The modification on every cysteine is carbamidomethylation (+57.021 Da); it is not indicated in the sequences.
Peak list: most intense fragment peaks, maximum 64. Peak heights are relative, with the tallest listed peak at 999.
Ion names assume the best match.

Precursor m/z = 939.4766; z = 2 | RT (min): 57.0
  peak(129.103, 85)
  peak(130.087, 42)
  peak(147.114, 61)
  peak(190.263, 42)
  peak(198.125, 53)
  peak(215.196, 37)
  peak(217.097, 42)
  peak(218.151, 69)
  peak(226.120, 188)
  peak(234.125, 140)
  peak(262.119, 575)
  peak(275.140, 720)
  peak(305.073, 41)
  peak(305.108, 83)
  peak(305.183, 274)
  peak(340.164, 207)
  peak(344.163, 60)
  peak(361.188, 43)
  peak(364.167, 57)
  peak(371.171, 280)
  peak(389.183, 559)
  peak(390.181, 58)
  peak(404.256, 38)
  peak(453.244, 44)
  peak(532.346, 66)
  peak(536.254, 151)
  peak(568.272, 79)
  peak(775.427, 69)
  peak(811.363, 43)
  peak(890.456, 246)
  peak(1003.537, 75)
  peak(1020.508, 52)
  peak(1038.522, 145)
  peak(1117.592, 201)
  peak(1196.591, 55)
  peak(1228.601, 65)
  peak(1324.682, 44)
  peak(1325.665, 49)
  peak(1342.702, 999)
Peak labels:
- 147.114: y1+ +K
- 218.151: y2+ +A
- 305.183: y3+ +S
- 404.256: y4+ +V
- 532.346: y5+ +K
- 775.427: y7+ +QD
- 890.456: y8+ +D
- 1003.537: y9+ +I
- 1117.592: y10+ +N
- 1342.702: y12+ +PQ
- 275.140: b2+ +[Formyl]-VF
- 389.183: b3+ +N
- 536.254: b4+ +F
- 129.103: y1-H2O+
- 130.087: y1-NH3+
- 1228.601: y11-NH3+
- 1324.682: y12-H2O+
- 1325.665: y12-NH3+
- 371.171: b3-H2O+
- 361.188: a3+
- 198.125: internal PQ-CO
- 226.120: internal PQ
- 234.125: internal FN-CO
- 262.119: internal FN
- 340.164: internal PQN
- 453.244: internal PQNI
- 568.272: internal PQNID
Sequence: [Formyl]-VFNFPQNIDQDKVSAK - 90%
Intensity explained: 88% | Bonds covered: 12 of 15 | Protein: SHSP domain-containing protein (SMACR_09240, A0A8S8ZPG0) | Protein positions: 168-183 | Taxon: Sordaria macrospora | Measured neutral mass: 1876.939 Da | Stretches of unproven order: V1-F2, P5-Q6, Q10-D11

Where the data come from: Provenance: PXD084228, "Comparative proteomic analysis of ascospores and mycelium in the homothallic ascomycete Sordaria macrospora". Biological source: Sordaria macrospora. The sample: genotype: wild type; medium: SWG medium. Digestion was done with trypsin. Peptides were fragmented with HCD and the spectra were recorded on Q Exactive HF.